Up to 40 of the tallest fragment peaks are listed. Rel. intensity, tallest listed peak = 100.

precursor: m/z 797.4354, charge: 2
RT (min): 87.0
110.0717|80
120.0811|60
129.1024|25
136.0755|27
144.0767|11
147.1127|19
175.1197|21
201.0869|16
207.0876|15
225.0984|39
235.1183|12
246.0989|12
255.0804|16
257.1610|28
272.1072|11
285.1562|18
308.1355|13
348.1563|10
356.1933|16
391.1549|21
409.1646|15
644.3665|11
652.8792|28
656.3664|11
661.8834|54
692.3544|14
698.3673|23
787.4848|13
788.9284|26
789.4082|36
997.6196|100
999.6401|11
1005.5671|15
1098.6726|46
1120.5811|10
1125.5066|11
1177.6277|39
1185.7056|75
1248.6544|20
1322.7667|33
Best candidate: C(pam)PHSTPLWLLLSR
Match probability: 0.70
Labelled peaks: 110.07 H immonium; 175.12 y1; 207.09 internal HS-H2O; 225.10 internal HS; 235.12 internal PH; 272.11 b2; 391.15 b3-H2O; 409.16 b3; 652.88 y11-H2O++; 661.88 y11++; 787.48 y6; 788.93 precursor-NH3++; 997.62 y8; 1098.67 y9; 1185.71 y10; 1322.77 y11

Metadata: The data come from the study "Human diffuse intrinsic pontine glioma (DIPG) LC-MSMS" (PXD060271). This one is from Homo sapiens. Sample conditions: material: cells; extract: anti-Flag immunoprecipitation. The protease used was trypsin. Fragmentation: HCD; instrument: Q Exactive HF.